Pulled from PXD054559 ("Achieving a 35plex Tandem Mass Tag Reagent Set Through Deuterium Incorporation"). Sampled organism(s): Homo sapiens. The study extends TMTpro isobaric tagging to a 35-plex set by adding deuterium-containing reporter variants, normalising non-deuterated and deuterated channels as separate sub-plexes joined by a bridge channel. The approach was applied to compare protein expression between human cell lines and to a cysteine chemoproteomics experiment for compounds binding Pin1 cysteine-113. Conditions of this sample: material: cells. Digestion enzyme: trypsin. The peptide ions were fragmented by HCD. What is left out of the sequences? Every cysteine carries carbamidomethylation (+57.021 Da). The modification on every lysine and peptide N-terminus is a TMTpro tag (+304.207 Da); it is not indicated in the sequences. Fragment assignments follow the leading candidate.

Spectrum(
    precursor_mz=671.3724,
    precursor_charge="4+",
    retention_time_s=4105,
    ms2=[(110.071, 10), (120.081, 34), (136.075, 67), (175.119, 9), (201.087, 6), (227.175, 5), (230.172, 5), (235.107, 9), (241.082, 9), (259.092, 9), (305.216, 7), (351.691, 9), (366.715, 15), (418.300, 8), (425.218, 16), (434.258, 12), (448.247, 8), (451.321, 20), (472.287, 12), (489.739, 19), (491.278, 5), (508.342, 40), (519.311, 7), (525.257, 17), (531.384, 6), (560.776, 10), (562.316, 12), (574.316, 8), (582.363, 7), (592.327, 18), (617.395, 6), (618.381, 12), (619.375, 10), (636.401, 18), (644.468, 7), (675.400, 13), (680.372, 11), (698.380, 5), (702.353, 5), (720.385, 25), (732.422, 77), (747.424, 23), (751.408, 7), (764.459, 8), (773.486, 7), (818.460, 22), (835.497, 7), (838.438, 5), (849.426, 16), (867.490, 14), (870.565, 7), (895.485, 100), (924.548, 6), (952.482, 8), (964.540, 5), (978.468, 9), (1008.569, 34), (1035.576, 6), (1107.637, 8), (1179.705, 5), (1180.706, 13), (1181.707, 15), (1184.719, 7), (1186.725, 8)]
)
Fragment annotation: 451.321 -> y1+, 508.342 -> y2+, 636.401 -> y3+, 764.459 -> y4+, 835.497 -> y5+, 964.540 -> y6+, 1035.576 -> y7+, 434.258 -> b1+, 491.278 -> b2+, 592.327 -> b3+, 720.385 -> b4+, 849.426 -> b5+, 978.468 -> b6+, 619.375 -> y3-NH3+, 574.316 -> b3-H2O+, 305.216 -> whole tag
Best match: EGTQEEAASTLLLAEAQQGK, fairly confident, 90%
Monoisotopic mass: 2681.4369 Da
Protein match: GH3 domain-containing protein (GHDC, Q8N2G8)
Position in protein: 328-347
Another precursor seems to contribute: ILLPEPSIR/2 at m/z 671.42, with 175.119 -> y1+, 472.287 -> y4+, 531.384 -> b2+, 644.468 -> b3+, 698.380 -> y6+, 870.565 -> b5+, 924.548 -> y8+